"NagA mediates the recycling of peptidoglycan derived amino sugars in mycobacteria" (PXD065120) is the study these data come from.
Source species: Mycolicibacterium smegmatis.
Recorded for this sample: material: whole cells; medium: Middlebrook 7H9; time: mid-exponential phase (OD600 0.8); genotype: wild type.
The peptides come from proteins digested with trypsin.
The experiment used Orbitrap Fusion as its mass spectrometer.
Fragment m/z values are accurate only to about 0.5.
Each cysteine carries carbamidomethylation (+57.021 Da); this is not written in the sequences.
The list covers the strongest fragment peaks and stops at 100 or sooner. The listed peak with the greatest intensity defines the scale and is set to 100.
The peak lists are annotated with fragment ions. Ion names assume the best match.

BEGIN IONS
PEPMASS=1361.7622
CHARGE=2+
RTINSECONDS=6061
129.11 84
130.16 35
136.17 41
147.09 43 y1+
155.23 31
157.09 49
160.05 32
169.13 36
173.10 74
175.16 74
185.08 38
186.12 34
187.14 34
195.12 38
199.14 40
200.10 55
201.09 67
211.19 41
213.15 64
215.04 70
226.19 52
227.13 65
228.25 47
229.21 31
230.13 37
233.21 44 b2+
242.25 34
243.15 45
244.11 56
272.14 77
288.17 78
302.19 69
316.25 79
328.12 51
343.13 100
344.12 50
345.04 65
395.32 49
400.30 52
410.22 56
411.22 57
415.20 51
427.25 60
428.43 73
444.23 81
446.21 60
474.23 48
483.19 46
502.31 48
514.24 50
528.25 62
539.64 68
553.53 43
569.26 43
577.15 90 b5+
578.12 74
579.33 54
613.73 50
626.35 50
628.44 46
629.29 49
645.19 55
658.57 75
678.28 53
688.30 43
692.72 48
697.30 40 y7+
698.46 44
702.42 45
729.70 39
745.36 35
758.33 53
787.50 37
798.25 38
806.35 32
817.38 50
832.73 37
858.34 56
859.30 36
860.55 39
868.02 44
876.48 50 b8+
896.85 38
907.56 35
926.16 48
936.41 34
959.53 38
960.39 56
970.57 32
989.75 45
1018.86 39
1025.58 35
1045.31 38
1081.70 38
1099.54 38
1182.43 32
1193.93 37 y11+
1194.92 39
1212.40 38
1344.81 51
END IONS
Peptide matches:
1) MTTQDVEAITPQTLINIRPVVAAIK (0.90)
Molecular formula: C120H208N32O37S; Theoretical neutral mass: 2721.5099 Da; Error: -0.0 ppm; Cleavages seen: 6 of 24; Protein: DNA-directed RNA polymerase subunit beta (rpoB, P60281); Order not fixed by the main ion series: M1-T2, T3-D5, V6-A8, I9-L14, I15-R18, P19-I24